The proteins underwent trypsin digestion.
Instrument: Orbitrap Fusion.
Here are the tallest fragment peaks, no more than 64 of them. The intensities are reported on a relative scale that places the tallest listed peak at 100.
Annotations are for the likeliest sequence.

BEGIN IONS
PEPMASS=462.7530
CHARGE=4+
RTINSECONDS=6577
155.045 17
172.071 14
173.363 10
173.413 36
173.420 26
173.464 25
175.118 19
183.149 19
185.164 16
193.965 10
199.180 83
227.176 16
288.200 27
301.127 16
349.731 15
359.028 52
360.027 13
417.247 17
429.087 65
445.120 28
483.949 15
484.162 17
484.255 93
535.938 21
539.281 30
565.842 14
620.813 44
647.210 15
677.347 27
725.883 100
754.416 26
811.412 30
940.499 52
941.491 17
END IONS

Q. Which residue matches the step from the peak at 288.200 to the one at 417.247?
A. The step is 129.047; glutamate (E) has residue mass 129.043 and matches it.

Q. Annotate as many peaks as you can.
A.
172.071 → GN internal
175.118 → y1
199.180 → a2
227.176 → b2
288.200 → y2
301.127 → YH internal
417.247 → y3
484.255 → y11+++
539.281 → y8++
620.813 → y9++
677.347 → y10++
725.883 → y11++
754.416 → y6
811.412 → y13++
940.499 → y7

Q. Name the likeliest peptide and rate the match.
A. LIGNPLYHWSHLELR (prob. 99%)

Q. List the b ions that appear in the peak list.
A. b2.

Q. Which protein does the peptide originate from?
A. Uronate isomerase (uxaC, C0D8N1, [Clostridium] asparagiforme), residues 95 to 109; number of other genes with the same peptide: 2.

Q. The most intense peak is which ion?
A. m/z 725.883, ion y11++, the last 11 residues (PLYHWSHLELR), charge 2+.